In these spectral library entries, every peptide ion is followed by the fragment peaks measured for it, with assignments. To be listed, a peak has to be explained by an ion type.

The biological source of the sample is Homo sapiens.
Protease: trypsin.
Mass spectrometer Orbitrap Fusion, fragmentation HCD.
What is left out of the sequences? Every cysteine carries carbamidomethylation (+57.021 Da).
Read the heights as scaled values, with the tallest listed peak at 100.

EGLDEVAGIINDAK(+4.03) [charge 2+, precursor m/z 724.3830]
(187.0708) 27 (b2), (245.0774) 27 (internal-DE), (397.1691) 35 (b4-H2O), (415.1832) 23 (b4), (451.2439) 16 (y4), (526.2162) 30 (b5-H2O), (564.3334) 19 (y5), (734.4310) 51 (y7),
(805.4708) 100 (y8), (904.5317) 45 (y9), (1033.5798) 22 (y10), (1148.6174) 30 (y11)
Estimated probability: 0.99

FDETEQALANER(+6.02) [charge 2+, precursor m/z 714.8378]
(120.0808) 36 (immonium F), (181.1388) 20 (y1), (235.1087) 27 (a2), (245.0764) 13 (internal-DE), (263.1033) 46 (b2), (424.2225) 18 (y3), (495.2605) 63 (y4), (608.3495) 67 (y5),
(679.3779) 88 (y6), (790.4135) 23 (y7-NH3), (807.4421) 100 (y7), (918.4688) 16 (y8-H2O), (936.4882) 72 (y8), (1037.5356) 47 (y9), (1166.5748) 26 (y10), (1281.6262) 19 (y11)
Estimated probability: 0.99

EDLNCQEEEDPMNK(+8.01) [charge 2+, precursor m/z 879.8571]
(227.0673) 9 (b2-H2O), (228.1358) 10 (internal-LN), (245.0788) 26 (b2), (269.1719) 21 (y2), (343.1453) 10 (internal-PMN), (497.2631) 100 (y4), (612.2891) 13 (y5), (741.3398) 11 (y6),
(870.3849) 29 (y7), (981.4163) 12 (y8-H2O), (999.4208) 23 (y8), (1127.4924) 16 (y9), (1287.5046) 21 (y10)
Estimated probability: 0.99

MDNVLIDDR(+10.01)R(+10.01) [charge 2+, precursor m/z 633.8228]
(185.1272) 38 (y1), (247.0744) 15 (b2), (327.2006) 11 (internal-NVL), (329.1436) 12 (internal-DNV), (351.2364) 78 (y2), (361.1163) 49 (b3), (432.1917) 23 (a4), (460.1865) 35 (b4),
(466.2625) 32 (y3), (510.7878) 100 (y8++), (563.2745) 21 (y4-H2O), (568.3049) 14 (y9++), (573.2698) 14 (b5), (624.8146) 16 (prec-H2O++), (625.3085) 10 (prec-NH3++), (790.4259) 12 (y6-NH3),
(807.4608) 13 (y6)
Estimated probability: 0.99